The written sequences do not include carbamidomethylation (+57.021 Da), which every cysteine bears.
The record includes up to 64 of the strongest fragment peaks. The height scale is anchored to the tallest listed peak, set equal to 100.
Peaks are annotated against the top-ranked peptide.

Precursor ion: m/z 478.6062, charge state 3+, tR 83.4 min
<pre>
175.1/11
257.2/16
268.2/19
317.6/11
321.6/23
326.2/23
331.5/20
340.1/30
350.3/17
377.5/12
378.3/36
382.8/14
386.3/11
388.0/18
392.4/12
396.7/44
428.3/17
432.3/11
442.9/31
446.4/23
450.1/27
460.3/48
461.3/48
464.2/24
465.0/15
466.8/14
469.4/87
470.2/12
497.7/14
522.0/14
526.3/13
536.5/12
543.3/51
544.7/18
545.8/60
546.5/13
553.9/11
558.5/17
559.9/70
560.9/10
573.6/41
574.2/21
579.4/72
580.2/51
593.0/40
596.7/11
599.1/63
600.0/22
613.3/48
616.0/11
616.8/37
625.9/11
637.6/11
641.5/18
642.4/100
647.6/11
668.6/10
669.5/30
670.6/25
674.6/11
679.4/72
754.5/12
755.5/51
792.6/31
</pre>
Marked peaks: 543.3: y4 | 642.4: y5 +V | 755.5: y6 +I | 378.3: y6(2+) | 679.4: b6 | 340.1: b6(2+) | 792.6: b7 +I | 396.7: b7(2+) | 446.4: b8(2+) +V | 268.2: y2-H2O | 526.3: y4-NH3
Sequence: SK[+8.0142]LQDVIVQEMK[+8.0142]
ID confidence: likely
Precursor neutral mass: 1432.797 Da

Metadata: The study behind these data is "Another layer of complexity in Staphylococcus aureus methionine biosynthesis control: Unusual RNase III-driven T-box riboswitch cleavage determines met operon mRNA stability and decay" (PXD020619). Origin (species): Staphylococcus aureus subsp. aureus str. Newman. Digestion enzyme: trypsin. Peptide fragmentation: CID. Expect fragment mass errors of up to 0.5 m/z.